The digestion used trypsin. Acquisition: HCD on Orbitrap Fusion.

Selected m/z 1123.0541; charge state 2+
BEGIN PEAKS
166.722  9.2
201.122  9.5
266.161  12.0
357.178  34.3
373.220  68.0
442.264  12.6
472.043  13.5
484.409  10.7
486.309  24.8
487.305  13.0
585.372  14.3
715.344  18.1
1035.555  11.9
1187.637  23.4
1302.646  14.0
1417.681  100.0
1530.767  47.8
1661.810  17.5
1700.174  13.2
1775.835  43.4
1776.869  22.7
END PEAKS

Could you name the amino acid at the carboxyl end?
The residue is arginine (R).

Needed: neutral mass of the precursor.
The m/z less the proton mass (1.00728), all multiplied by 2, is 2244.094 Da.

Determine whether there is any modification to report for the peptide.
Yes (deamidation on N9).

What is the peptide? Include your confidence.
{"DIAGINMLN[+0.9840]DTDTGEVVIPTR": 0.99}

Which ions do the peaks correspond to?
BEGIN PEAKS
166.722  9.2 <?>
201.122  9.5 <a2>
266.161  12.0 <?>
357.178  34.3 <b4>
373.220  68.0 <y3>
442.264  12.6 <?>
472.043  13.5 <?>
484.409  10.7 <?>
486.309  24.8 <y4>
487.305  13.0 <?>
585.372  14.3 <y5>
715.344  18.1 <b7>
1035.555  11.9 <?>
1187.637  23.4 <y11>
1302.646  14.0 <y12>
1417.681  100.0 <y13>
1530.767  47.8 <y14>
1661.810  17.5 <y15>
1700.174  13.2 <?>
1775.835  43.4 <y16>
1776.869  22.7 <?>
END PEAKS